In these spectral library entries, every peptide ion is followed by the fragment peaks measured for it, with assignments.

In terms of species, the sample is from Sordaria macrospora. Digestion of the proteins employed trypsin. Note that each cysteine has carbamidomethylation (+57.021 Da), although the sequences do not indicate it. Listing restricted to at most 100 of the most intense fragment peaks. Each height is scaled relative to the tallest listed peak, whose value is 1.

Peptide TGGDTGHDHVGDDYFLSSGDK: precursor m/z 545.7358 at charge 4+
BEGIN PEAKS
  mz:159.077 ab:0.09 b2+
  mz:173.128 ab:0.02 LS-CO internal
  mz:175.072 ab:0.03 SS internal
  mz:201.123 ab:0.02 LS internal
  mz:214.082 ab:0.01
  mz:216.099 ab:0.02 b3+
  mz:226.119 ab:0.03
  mz:230.078 ab:0.01 GGD internal
  mz:233.164 ab:0.05 FL-CO internal
  mz:244.129 ab:0.01 y2-H2O+
  mz:251.104 ab:0.03
  mz:260.088 ab:0.03 SGD internal
  mz:261.160 ab:0.01 FL internal
  mz:262.140 ab:0.08 y2+
  mz:283.143 ab:0.02
  mz:288.081 ab:0.02 GDD internal
  mz:313.114 ab:0.01 b4-H2O+
  mz:319.161 ab:0.19 y3+
  mz:331.125 ab:0.09 b4+
  mz:347.118 ab:0.05 SSGD internal
  mz:387.150 ab:0.05 VGDD internal
  mz:388.183 ab:0.01 y4-H2O+
  mz:406.193 ab:0.31 y4+
  mz:425.674 ab:0.01
  mz:439.675 ab:0.01 b9++
  mz:440.177 ab:0.04
  mz:457.203 ab:0.01
  mz:460.204 ab:0.03
  mz:475.214 ab:0.08 y5-H2O+
  mz:493.225 ab:1.00 y5+
  mz:503.208 ab:0.01
  mz:524.211 ab:0.05
  mz:588.299 ab:0.04 y6-H2O+
  mz:606.310 ab:0.63 y6+
  mz:624.239 ab:0.02
  mz:626.252 ab:0.01 b7+
  mz:633.247 ab:0.01
  mz:639.240 ab:0.01
  mz:640.234 ab:0.01
  mz:691.777 ab:0.02
  mz:714.781 ab:0.02
  mz:741.277 ab:0.03 b8+
  mz:753.379 ab:0.21 y7+
  mz:774.305 ab:0.03
  mz:776.296 ab:0.02
  mz:777.287 ab:0.04
  mz:815.307 ab:0.01
  mz:819.338 ab:0.03
  mz:833.318 ab:0.06
  mz:850.349 ab:0.01 a9+
  mz:860.318 ab:0.01
  mz:876.361 ab:0.02
  mz:878.339 ab:0.14 b9+
  mz:934.370 ab:0.08
  mz:977.408 ab:0.10 b10+
  mz:996.377 ab:0.02
  mz:1106.406 ab:0.09
  mz:1149.445 ab:0.08 b12+
  mz:1163.426 ab:0.12
  mz:1246.467 ab:0.04 b13-H2O+
  mz:1264.471 ab:0.71
  mz:1293.932 ab:0.01
  mz:1399.553 ab:0.20 a14+
  mz:1409.535 ab:0.03 b14-H2O+
  mz:1427.531 ab:0.03
  mz:1427.551 ab:0.19 b14+
  mz:1574.614 ab:0.03 b15+
  mz:1687.513 ab:0.01
END PEAKS
Confidence: near certain

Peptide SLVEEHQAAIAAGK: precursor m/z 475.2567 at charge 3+
BEGIN PEAKS
  mz:101.069 ab:0.02 immonium Q
  mz:102.055 ab:0.03 immonium E
  mz:110.072 ab:0.12 immonium H
  mz:120.081 ab:0.07
  mz:124.039 ab:0.02
  mz:128.107 ab:0.03
  mz:130.086 ab:0.05 y1-NH3+
  mz:136.076 ab:0.05
  mz:141.066 ab:0.01
  mz:147.112 ab:0.09 y1+
  mz:157.133 ab:0.01
  mz:159.076 ab:0.02
  mz:173.128 ab:1.00 a2+
  mz:175.119 ab:0.04
  mz:185.165 ab:0.03
  mz:201.123 ab:0.30 b2+
  mz:204.134 ab:0.17 y2+
  mz:205.064 ab:0.01
  mz:215.139 ab:0.03
  mz:221.105 ab:0.02
  mz:221.128 ab:0.22
  mz:229.118 ab:0.06 VE internal
  mz:233.164 ab:0.02
  mz:235.118 ab:0.01
  mz:243.134 ab:0.02
  mz:249.097 ab:0.03 EH-H2O internal
  mz:249.124 ab:0.03
  mz:253.129 ab:0.02
  mz:257.196 ab:0.18
  mz:266.124 ab:0.03 HQ internal
  mz:267.108 ab:0.04 EH internal
  mz:275.171 ab:0.12 y3+
  mz:301.838 ab:0.01
  mz:304.160 ab:0.01
  mz:311.147 ab:0.01
  mz:327.204 ab:0.01 AAIA internal
  mz:346.208 ab:0.12 y4+
  mz:371.240 ab:0.05
  mz:377.156 ab:0.01 EHQ-H2O internal
  mz:378.141 ab:0.03 EEH-H2O internal
  mz:395.167 ab:0.02 EHQ internal
  mz:396.153 ab:0.02 EEH internal
  mz:416.228 ab:0.02
  mz:433.207 ab:0.01
  mz:435.192 ab:0.01
  mz:439.725 ab:0.01
  mz:459.294 ab:0.05 y5+
  mz:480.745 ab:0.01
  mz:486.305 ab:0.01
  mz:490.708 ab:0.04
  mz:495.224 ab:0.04
  mz:498.267 ab:0.05 y10++
  mz:519.226 ab:0.01
  mz:522.705 ab:0.04
  mz:524.207 ab:0.01 EEHQ internal
  mz:530.329 ab:0.06 y6+
  mz:531.713 ab:0.01
  mz:545.273 ab:0.02
  mz:570.262 ab:0.04
  mz:594.317 ab:0.01
  mz:595.250 ab:0.01
  mz:601.366 ab:0.13 y7+
  mz:603.314 ab:0.01 y12-H2O++
  mz:603.802 ab:0.01 y12-NH3++
  mz:623.279 ab:0.05
  mz:633.315 ab:0.01
  mz:648.271 ab:0.02
  mz:650.337 ab:0.03
  mz:657.292 ab:0.05
  mz:660.316 ab:0.02
  mz:666.290 ab:0.02
  mz:694.311 ab:0.04
  mz:711.416 ab:0.02
  mz:712.401 ab:0.05 y8-NH3+
  mz:729.425 ab:0.14 y8+
  mz:746.403 ab:0.04
  mz:765.352 ab:0.11
  mz:779.361 ab:0.01
  mz:786.344 ab:0.03
  mz:836.396 ab:0.01
  mz:850.415 ab:0.03
  mz:866.486 ab:0.28 y9+
  mz:869.369 ab:0.04
  mz:878.435 ab:0.07
  mz:921.443 ab:0.01
  mz:933.373 ab:0.06
  mz:949.472 ab:0.05
  mz:977.515 ab:0.09 y10-H2O+
  mz:995.520 ab:0.03 y10+
  mz:1020.511 ab:0.03
  mz:1077.525 ab:0.01
  mz:1106.556 ab:0.17 y11-H2O+
  mz:1111.507 ab:0.05
  mz:1124.564 ab:0.14 y11+
  mz:1175.494 ab:0.06
  mz:1223.637 ab:0.44 y12+
END PEAKS
Confidence: near certain

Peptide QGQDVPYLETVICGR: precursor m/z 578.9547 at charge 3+
BEGIN PEAKS
  mz:120.080 ab:0.03
  mz:126.452 ab:0.01
  mz:129.067 ab:0.01
  mz:129.102 ab:0.02
  mz:136.076 ab:0.23 immonium Y
  mz:147.113 ab:0.01
  mz:158.093 ab:0.03 a2+
  mz:169.061 ab:0.01 b2-NH3+
  mz:173.128 ab:0.08 TV-CO internal
  mz:175.119 ab:0.07 y1+
  mz:185.093 ab:0.01
  mz:185.165 ab:0.02 VI-CO internal
  mz:187.144 ab:0.01
  mz:195.077 ab:0.01
  mz:197.160 ab:0.03
  mz:201.124 ab:0.04 TV internal
  mz:213.087 ab:0.05
  mz:213.160 ab:0.02 VI internal
  mz:215.138 ab:0.03 LE-CO internal
  mz:232.140 ab:0.08 y2+
  mz:233.129 ab:0.15 PY-CO internal
  mz:235.108 ab:0.04
  mz:243.134 ab:0.06 LE internal
  mz:244.093 ab:0.01 QD internal
  mz:253.132 ab:0.01 y4++
  mz:261.124 ab:0.15 PY internal
  mz:263.102 ab:0.01
  mz:266.150 ab:0.01
  mz:274.123 ab:0.04 IC internal
  mz:277.154 ab:0.02 YL internal
  mz:297.119 ab:0.10 b3-NH3+
  mz:301.115 ab:0.04 GQD internal
  mz:312.154 ab:0.01 DVP internal
  mz:326.169 ab:0.04
  mz:343.161 ab:0.04 QDV internal
  mz:344.184 ab:0.01 y6-H2O++
  mz:371.167 ab:0.05
  mz:372.189 ab:0.02
  mz:374.207 ab:0.09 PYL internal
  mz:375.144 ab:0.09 y3-NH3+
  mz:389.181 ab:0.02
  mz:392.171 ab:0.32 y3+
  mz:395.119 ab:0.02
  mz:400.183 ab:0.03 GQDV internal
  mz:411.160 ab:0.12 b4-H2O+
  mz:412.146 ab:0.22 b4-NH3+
  mz:417.209 ab:0.01
  mz:429.172 ab:0.07 b4+
  mz:466.195 ab:0.02
  mz:482.233 ab:0.01
  mz:483.220 ab:0.07
  mz:488.225 ab:0.02 y4-NH3+
  mz:493.199 ab:0.02
  mz:500.245 ab:0.05 a5+
  mz:502.266 ab:0.02
  mz:503.250 ab:0.10 PYLE internal
  mz:505.255 ab:1.00 y4+
  mz:510.230 ab:0.19 b5-H2O+
  mz:511.216 ab:0.11 b5-NH3+
  mz:528.241 ab:0.24 b5+
  mz:547.209 ab:0.01
  mz:574.259 ab:0.02
  mz:576.308 ab:0.02
  mz:586.287 ab:0.14
  mz:595.304 ab:0.02 y10-H2O++
  mz:604.323 ab:0.40 y5+
  mz:607.282 ab:0.01 b6-H2O+
  mz:608.270 ab:0.01 b6-NH3+
  mz:625.293 ab:0.12 b6+
  mz:627.283 ab:0.04
  mz:643.277 ab:0.01
  mz:661.343 ab:0.02
  mz:671.271 ab:0.02
  mz:687.353 ab:0.02
  mz:689.284 ab:0.07
  mz:705.372 ab:0.70 y6+
  mz:753.318 ab:0.02
  mz:760.357 ab:0.05 a7+
  mz:770.349 ab:0.11 b7-H2O+
  mz:771.335 ab:0.05 b7-NH3+
  mz:788.358 ab:0.26 b7+
  mz:798.393 ab:0.02
  mz:802.371 ab:0.02
  mz:816.398 ab:0.20 y7-H2O+
  mz:834.414 ab:0.63 y7+
  mz:883.426 ab:0.02 b8-H2O+
  mz:884.416 ab:0.03 b8-NH3+
  mz:901.435 ab:0.05 b8+
  mz:922.279 ab:0.01
  mz:929.487 ab:0.12 y8-H2O+
  mz:947.502 ab:0.21 y8+
  mz:947.717 ab:0.02
  mz:948.480 ab:0.01
  mz:1030.491 ab:0.02 b9+
  mz:1092.548 ab:0.02 y9-H2O+
  mz:1095.505 ab:0.01
  mz:1110.550 ab:0.06
  mz:1113.500 ab:0.01
  mz:1189.592 ab:0.03 y10-H2O+
  mz:1207.589 ab:0.02
END PEAKS
Confidence: near certain

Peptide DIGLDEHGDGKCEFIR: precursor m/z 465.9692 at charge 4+
BEGIN PEAKS
  mz:129.097 ab:0.10
  mz:133.043 ab:0.02 immonium C(cam)
  mz:133.061 ab:0.01
  mz:141.102 ab:0.10
  mz:143.118 ab:0.35 IG-CO internal
  mz:155.118 ab:0.01
  mz:156.102 ab:0.10
  mz:171.113 ab:0.08 IG internal
  mz:175.119 ab:0.10 y1+
  mz:183.113 ab:0.05
  mz:184.096 ab:0.02
  mz:186.124 ab:0.03 GK internal
  mz:195.088 ab:0.03 HG internal
  mz:197.046 ab:0.01
  mz:201.124 ab:1.00 a2+
  mz:221.103 ab:0.01
  mz:229.118 ab:0.08 b2+
  mz:245.077 ab:0.01 DE internal
  mz:249.098 ab:0.03 EH-H2O internal
  mz:267.109 ab:0.03 EH internal
  mz:271.178 ab:0.01 y2-NH3+
  mz:286.140 ab:0.05 b3+
  mz:288.203 ab:0.03 y2+
  mz:290.081 ab:0.02 CE internal
  mz:310.113 ab:0.03 HGD internal
  mz:364.123 ab:0.02 DEH-H2O internal
  mz:382.137 ab:0.05 DEH internal
  mz:407.195 ab:0.01
  mz:421.146 ab:0.01
  mz:435.271 ab:0.14 y3+
  mz:437.149 ab:0.01 CEF internal
  mz:439.159 ab:0.02 DEHG internal
  mz:439.960 ab:0.01
  mz:444.205 ab:0.01
  mz:455.737 ab:0.02
  mz:488.552 ab:0.02
  mz:495.227 ab:0.02
  mz:524.247 ab:0.03
  mz:545.254 ab:0.06
  mz:546.305 ab:0.01 y4-H2O+
  mz:552.238 ab:0.02
  mz:554.184 ab:0.03
  mz:564.315 ab:0.19 y4+
  mz:601.281 ab:0.01
  mz:606.263 ab:0.01
  mz:610.289 ab:0.04
  mz:665.305 ab:0.02 y11-H2O++
  mz:665.806 ab:0.04
  mz:674.311 ab:0.01 y11++
  mz:674.811 ab:0.04
  mz:707.317 ab:0.01 y5-NH3+
  mz:723.318 ab:0.03
  mz:724.347 ab:0.43 y5+
  mz:726.340 ab:0.02
  mz:732.325 ab:0.08
  mz:739.299 ab:0.06
  mz:781.312 ab:0.03
  mz:909.457 ab:0.22 y7+
  mz:1024.489 ab:0.05 y8+
  mz:1064.486 ab:0.01 y9-NH3+
  mz:1081.510 ab:0.30 y9+
  mz:1200.552 ab:0.02 y10-H2O+
  mz:1218.567 ab:0.31 y10+
  mz:1312.577 ab:0.02
  mz:1329.597 ab:0.05 y11-H2O+
  mz:1462.639 ab:0.36 y12+
  mz:1576.721 ab:0.05
  mz:1615.743 ab:0.03
  mz:1632.745 ab:0.11 y14+
END PEAKS
Confidence: near certain

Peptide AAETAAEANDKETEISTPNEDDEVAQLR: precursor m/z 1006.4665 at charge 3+
BEGIN PEAKS
  mz:212.096 ab:0.03
  mz:213.087 ab:0.01 ET-H2O internal
  mz:231.097 ab:0.02 ET internal
  mz:244.128 ab:0.02 a3+
  mz:272.125 ab:0.03 b3+
  mz:284.124 ab:0.02 AET-H2O internal
  mz:288.204 ab:0.03 y2+
  mz:297.155 ab:0.01
  mz:302.134 ab:0.01 AET internal
  mz:341.144 ab:0.02 PNE internal
  mz:355.161 ab:0.03 b4-H2O+
  mz:373.171 ab:0.03 b4+
  mz:416.264 ab:0.03 y3+
  mz:426.199 ab:0.05 b5-H2O+
  mz:444.207 ab:0.04 b5+
  mz:456.171 ab:0.01 PNED internal
  mz:487.299 ab:0.09 y4+
  mz:497.234 ab:0.02 b6-H2O+
  mz:515.245 ab:0.04 b6+
  mz:586.365 ab:0.05 y5+
  mz:626.273 ab:0.02 b7-H2O+
  mz:644.292 ab:0.04 b7+
  mz:715.422 ab:0.05 y6+
  mz:788.346 ab:0.02
  mz:830.433 ab:0.09 y7+
  mz:901.411 ab:0.02
  mz:917.386 ab:0.01
  mz:944.385 ab:0.02 b10+
  mz:945.462 ab:0.09 y8+
  mz:970.423 ab:0.01
  mz:988.426 ab:0.02
  mz:1030.461 ab:0.01
  mz:1074.503 ab:0.08 y9+
  mz:1101.505 ab:0.01
  mz:1142.492 ab:0.01
  mz:1172.535 ab:0.02
  mz:1188.545 ab:0.11 y10+
  mz:1201.518 ab:0.04 b12+
  mz:1268.563 ab:0.04 y11-NH3+
  mz:1285.600 ab:1.00 y11+
  mz:1287.589 ab:0.05 y23++
  mz:1302.568 ab:0.03 b13+
  mz:1386.648 ab:0.15 y12+
  mz:1413.597 ab:0.04 b14-H2O+
  mz:1431.622 ab:0.16 b14+
  mz:1437.654 ab:0.09
  mz:1456.652 ab:0.02 y13-NH3+
  mz:1473.670 ab:0.20 y13+
  mz:1544.718 ab:0.03 b15+
  mz:1545.695 ab:0.03
  mz:1586.746 ab:0.01 y14+
  mz:1631.702 ab:0.01
  mz:1732.762 ab:0.03 b17+
  mz:2339.042 ab:0.02
  mz:2538.126 ab:0.01
END PEAKS
Confidence: near certain